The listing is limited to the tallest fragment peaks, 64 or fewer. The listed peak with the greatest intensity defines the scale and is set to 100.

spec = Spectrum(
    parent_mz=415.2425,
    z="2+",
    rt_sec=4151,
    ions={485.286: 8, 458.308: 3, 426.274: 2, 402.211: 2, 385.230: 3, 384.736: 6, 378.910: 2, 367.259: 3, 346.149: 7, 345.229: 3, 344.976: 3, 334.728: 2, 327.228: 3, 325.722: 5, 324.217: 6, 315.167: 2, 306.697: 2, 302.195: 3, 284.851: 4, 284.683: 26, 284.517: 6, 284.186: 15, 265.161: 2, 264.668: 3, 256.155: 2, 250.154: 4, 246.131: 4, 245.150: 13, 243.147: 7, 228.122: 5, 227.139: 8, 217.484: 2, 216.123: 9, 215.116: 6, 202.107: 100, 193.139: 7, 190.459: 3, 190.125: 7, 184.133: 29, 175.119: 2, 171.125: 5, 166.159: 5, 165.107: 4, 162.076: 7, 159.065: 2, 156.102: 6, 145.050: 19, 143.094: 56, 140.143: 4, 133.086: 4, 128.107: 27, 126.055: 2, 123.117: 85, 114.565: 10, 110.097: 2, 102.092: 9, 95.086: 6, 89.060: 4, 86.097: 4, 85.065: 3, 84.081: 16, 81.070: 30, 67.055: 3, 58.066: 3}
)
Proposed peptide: (ac)-LTDIGIR, probable, 85%
PTMs: acetylation on the N-terminus
Formula: C36H64N10O12
Calculated mass: 828.4705 Da
Mass error: -0.1 ppm
Matched intensity: 7%
Stretches of unproven order: T2-D3, G5-I6
Ion assignments: 86.097 [immonium L/I], 128.107 [a1], 156.102 [b1], 175.119 [y1], 345.229 [y3], 458.308 [y4]

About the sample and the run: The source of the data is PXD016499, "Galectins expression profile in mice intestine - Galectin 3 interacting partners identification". Sample origin: Mus musculus. Sample conditions: strain: C57BL/6; material: jejunum enterocytes. The proteins had been digested by trypsin. The fragmentation method was HCD.